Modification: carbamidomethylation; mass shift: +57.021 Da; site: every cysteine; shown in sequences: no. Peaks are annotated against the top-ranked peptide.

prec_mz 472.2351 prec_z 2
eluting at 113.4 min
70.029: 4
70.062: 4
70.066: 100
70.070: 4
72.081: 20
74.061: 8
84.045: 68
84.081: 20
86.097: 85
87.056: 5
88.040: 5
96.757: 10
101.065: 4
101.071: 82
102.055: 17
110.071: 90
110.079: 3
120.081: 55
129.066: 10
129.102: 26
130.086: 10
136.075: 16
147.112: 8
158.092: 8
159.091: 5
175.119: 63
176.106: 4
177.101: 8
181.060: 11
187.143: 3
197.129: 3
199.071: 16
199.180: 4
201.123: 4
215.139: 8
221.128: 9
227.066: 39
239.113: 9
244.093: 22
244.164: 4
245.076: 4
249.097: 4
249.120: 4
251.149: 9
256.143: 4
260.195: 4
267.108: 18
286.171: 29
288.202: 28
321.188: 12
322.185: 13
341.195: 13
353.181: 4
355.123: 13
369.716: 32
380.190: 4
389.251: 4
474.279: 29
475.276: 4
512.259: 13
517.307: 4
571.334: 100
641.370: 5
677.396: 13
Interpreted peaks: y1+ +R 175.119, y2+ +L 288.202, y3+ +W 474.279, y4+ +P 571.334, y4++ 286.171, b2+ +ED 245.076, y1-NH3+ 158.092, b2-H2O+ 227.066, b3-H2O+ 355.123, a1+ 102.055, internal DQ 244.093, imm P 70.066, imm E-H2O 84.045, imm L/I 86.097, imm D 88.040, imm Q 101.071, imm W 159.091
Proposed sequence: EDQPWLR
Estimated confidence: secure, 99%
Formula: C42H62N12O13; Monoisotopic mass: 942.4559 Da; Mass error: -0.3 ppm; Share of listed intensity explained: 56%; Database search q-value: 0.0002; Protein: glutamate carboxypeptidase II (TRIADDRAFT_64334, B3SAI0); Protein positions: 579-585; Order not shown by the fragments: E1-D2

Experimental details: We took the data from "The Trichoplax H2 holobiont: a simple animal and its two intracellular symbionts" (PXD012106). The sample analysed here came from Trichoplax sp. H2. Conditions of this sample: material: whole animals. Peptides were generated by digestion with trypsin. Fragment spectra were generated by HCD and measured on Q Exactive.